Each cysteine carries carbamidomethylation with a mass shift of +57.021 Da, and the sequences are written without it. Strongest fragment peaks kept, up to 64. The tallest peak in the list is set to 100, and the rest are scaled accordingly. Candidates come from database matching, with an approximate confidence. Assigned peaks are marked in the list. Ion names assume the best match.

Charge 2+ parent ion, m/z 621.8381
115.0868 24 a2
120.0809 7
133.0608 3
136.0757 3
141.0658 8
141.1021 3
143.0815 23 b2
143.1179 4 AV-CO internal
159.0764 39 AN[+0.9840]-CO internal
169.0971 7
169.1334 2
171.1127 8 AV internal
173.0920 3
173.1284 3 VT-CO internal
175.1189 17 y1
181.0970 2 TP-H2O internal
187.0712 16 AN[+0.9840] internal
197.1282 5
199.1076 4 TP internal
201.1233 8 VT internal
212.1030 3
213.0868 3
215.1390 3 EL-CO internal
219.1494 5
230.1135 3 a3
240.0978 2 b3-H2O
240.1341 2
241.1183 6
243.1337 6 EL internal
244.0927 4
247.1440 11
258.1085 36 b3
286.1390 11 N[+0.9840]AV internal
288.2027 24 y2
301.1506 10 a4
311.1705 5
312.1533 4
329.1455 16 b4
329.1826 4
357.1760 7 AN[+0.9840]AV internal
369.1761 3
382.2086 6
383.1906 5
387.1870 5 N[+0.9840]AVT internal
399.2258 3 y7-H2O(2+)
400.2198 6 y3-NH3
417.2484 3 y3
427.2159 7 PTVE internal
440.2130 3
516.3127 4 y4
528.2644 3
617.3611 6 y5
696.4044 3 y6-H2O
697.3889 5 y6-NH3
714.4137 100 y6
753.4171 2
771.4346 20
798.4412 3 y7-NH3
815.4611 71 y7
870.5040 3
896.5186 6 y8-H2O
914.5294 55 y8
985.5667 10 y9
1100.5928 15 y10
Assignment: AAN[+0.9840]AVTPTVELR 0.99
PTMs: deamidation on N3 | Monoisotopic mass: 1241.6616 Da | Precursor error: +0.1 ppm | Intensity explained: 81% | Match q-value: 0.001 | Precursor neutral mass: 1241.662 Da

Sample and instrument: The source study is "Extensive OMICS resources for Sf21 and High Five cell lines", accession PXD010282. Species in the dataset: Spodoptera frugiperda and Trichoplusia ni. The sample: strain: Sf21; material: cells; extract: tryptic peptides, high pH reversed-phase prefractionated; method: MaxQuant Andromeda peak list, HCD FTMS. Proteolysis was carried out with trypsin. Fragment m/z values are singly charged equivalents where a charge could be assigned, and as recorded otherwise.